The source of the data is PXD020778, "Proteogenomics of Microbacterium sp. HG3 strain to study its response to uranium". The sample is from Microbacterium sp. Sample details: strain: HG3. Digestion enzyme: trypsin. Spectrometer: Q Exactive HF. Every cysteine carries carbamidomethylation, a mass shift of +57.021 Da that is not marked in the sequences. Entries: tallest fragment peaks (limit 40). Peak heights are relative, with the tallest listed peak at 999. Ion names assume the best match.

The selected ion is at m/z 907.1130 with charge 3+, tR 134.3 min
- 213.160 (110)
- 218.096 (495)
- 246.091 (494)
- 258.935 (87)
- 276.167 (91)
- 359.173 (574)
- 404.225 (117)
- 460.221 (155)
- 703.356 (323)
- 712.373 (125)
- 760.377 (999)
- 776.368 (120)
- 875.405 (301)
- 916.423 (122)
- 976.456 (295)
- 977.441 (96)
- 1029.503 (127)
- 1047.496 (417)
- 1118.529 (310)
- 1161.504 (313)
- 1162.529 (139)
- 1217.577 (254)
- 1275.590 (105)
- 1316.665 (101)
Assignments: y2 = 276.17, y3 = 404.23, y6 = 703.36, y7 = 760.38, y8 = 875.41, y9 = 976.46, y10 = 1047.50, y11 = 1118.53, y13 = 1316.67, b2 = 246.09, b3 = 359.17, b4 = 460.22, a2 = 218.10, int. LV = 213.16
Proposed peptide: NMITGAAQM[Oxidation]DGAILVVAATDGPMAQTR (confident, 99%)
Modified residues: oxidation on M9 | Monoisotopic mass: 2718.3139 Da | Mass error: +1.2 ppm | Intensity explained: 76% | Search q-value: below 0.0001 | Residues whose order the peaks leave open: N1-M2, G5-L14, P22-A24, T26-R27